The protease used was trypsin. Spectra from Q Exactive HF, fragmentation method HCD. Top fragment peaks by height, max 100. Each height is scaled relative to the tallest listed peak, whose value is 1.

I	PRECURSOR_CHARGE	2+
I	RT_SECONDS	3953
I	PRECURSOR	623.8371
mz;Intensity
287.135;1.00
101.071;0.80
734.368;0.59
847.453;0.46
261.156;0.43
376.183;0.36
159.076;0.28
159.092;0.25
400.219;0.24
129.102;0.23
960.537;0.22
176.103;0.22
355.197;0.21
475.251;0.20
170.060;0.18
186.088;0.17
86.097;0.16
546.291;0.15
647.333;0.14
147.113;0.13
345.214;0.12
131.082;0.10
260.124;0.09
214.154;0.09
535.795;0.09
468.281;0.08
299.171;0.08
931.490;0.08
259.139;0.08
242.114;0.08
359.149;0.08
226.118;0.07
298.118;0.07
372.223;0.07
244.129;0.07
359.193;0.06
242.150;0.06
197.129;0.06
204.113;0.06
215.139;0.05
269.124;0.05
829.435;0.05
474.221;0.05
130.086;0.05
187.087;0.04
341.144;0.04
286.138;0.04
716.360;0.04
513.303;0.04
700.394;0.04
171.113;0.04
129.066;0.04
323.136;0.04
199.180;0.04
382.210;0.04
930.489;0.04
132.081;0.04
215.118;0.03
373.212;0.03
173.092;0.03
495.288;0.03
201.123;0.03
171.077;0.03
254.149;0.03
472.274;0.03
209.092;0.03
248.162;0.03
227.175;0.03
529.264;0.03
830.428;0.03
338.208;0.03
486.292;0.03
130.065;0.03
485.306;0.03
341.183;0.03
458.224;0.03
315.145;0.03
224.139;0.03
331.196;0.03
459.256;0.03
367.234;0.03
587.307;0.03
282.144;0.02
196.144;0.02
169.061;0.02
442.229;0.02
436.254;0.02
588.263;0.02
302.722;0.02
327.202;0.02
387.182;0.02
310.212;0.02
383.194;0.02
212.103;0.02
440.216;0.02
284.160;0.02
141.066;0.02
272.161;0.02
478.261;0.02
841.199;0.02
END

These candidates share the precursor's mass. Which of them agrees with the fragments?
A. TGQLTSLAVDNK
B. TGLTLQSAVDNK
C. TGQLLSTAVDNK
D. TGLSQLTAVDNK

Choice C (TGQLLSTAVDNK).

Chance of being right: 0.99
Peak annotations:
L/I immonium: 86.097
Q immonium: 101.071
y1-H2O: 129.102
y1-NH3: 130.086
a2: 131.082
b2-H2O: 141.066
y1: 147.113
b2: 159.076
int(AV): 171.113
int(TA): 173.092
int(GQ): 186.088
int(LL-CO): 199.180
int(LS): 201.123
int(QL-CO): 214.154
int(LL): 227.175
int(STA-H2O): 242.114
int(QL): 242.150
y2-NH3: 244.129
int(TAV-H2O): 254.149
a3: 259.139
int(STA): 260.124
y2: 261.156
b3-H2O: 269.124
int(TAV): 272.161
int(AVD): 286.138
b3: 287.135
int(GQL): 299.171
int(STAV): 359.193
a4: 372.223
y3: 376.183
b4-H2O: 382.210
b4-NH3: 383.194
b4: 400.219
y4-NH3: 458.224
y4: 475.251
a5: 485.306
b5-H2O: 495.288
b5: 513.303
y5-NH3: 529.264
y10-H2O++: 535.795
y5: 546.291
y6: 647.333
y7-H2O: 716.360
y7: 734.368
y8-H2O: 829.435
y8-NH3: 830.428
y8: 847.453
y9: 960.537
Probably co-isolated: WQTEGALNPTK [z=2] - y2 248.162, b2 315.145, y3 345.214, y4 459.256, y7 700.394, y9 930.489